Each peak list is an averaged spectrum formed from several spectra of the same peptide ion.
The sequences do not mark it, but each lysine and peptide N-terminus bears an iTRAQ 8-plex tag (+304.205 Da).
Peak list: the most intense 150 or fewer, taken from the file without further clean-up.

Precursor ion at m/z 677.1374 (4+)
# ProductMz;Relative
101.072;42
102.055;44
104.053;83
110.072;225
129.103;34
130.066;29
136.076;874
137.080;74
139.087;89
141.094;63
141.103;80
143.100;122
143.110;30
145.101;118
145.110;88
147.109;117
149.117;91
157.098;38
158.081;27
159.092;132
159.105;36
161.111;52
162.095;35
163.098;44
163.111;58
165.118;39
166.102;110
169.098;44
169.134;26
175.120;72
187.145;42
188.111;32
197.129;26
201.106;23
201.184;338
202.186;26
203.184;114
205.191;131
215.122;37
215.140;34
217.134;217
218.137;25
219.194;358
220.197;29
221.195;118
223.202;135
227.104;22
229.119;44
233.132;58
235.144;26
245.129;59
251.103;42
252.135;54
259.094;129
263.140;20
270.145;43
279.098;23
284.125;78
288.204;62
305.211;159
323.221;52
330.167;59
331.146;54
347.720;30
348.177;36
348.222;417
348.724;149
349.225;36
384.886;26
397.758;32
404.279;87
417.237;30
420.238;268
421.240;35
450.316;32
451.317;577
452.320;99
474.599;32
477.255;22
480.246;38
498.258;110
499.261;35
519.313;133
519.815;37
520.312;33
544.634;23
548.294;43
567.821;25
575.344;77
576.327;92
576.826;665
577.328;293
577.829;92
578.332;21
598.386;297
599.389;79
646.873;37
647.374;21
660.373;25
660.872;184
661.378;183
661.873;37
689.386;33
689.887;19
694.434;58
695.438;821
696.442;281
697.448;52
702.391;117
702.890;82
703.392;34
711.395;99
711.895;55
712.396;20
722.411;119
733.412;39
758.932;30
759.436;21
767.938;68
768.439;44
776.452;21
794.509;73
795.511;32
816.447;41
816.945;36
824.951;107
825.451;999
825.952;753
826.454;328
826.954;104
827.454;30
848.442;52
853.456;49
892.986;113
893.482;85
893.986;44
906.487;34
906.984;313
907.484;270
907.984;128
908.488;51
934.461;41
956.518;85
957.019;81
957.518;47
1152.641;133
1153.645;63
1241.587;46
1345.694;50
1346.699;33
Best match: DQGKDPATLDYVVPFK, probability 99%
Modified residues: only the fixed ones; Formula: C103[13C]21H197N28[15N]3O35; Calculated mass: 2704.5204 Da; From protein: Glucose-6-phosphate isomerase (pgi, P0A6T1); Residues: 446-461
Annotated peaks:
mz,ion
451.317,y1
598.386,y2
695.438,y3
348.222,y3++
794.509,y4
397.758,y4++
420.238,b1
548.294,b2
519.313,b4++
1152.641,b5
576.826,b5++
660.872,b7++
711.395,b8++
767.938,b9++
825.451,b10++
906.984,b11++
956.518,b12++
567.821,b5-H2O++
702.391,b8-H2O++
758.932,b9-H2O++
816.447,b10-H2O++
141.103,int(PA-CO)
169.098,int(PA)
169.134,int(VP-CO)
187.145,int(TL-CO)
197.129,int(VP)
215.140,int(TL)
217.134,int(PF-CO)
229.119,int(LD)
235.144,int(YV-CO)
245.129,int(PF)
251.103,int(DY-CO)
252.135,int(PAT-H2O)
263.140,int(YV)
270.145,int(PAT)
279.098,int(DY)
284.125,int(DPA)
330.167,int(TLD)
498.258,int(PATLD)
733.412,int(QGKD)
101.072,Imm-Q
136.076,Imm-Y
305.211,cleaved tag
137.080,Imm-Y isotope
218.137,int(PF-CO) isotope
348.724,y3++ isotope
349.225,y3++ 2nd isotope
421.240,b1 isotope
452.320,y1 isotope
499.261,int(PATLD) isotope
519.815,b4++ isotope
520.312,b4++ 2nd isotope
577.328,b5++ isotope
577.829,b5++ 2nd isotope
578.332,b5++ 3rd isotope
599.389,y2 isotope
661.378,b7++ isotope
661.873,b7++ 2nd isotope
696.442,y3 isotope
697.448,y3 2nd isotope
702.890,b8-H2O++ isotope
703.392,b8-H2O++ 2nd isotope
711.895,b8++ isotope
712.396,b8++ 2nd isotope
759.436,b9-H2O++ isotope
768.439,b9++ isotope
795.511,y4 isotope
816.945,b10-H2O++ isotope
825.952,b10++ isotope
826.454,b10++ 2nd isotope
826.954,b10++ 3rd isotope
907.484,b11++ isotope
907.984,b11++ 2nd isotope
908.488,b11++ 3rd isotope
957.019,b12++ isotope
957.518,b12++ 2nd isotope
1153.645,b5 isotope

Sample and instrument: The sample under study is from Escherichia coli. Fragmented by HCD.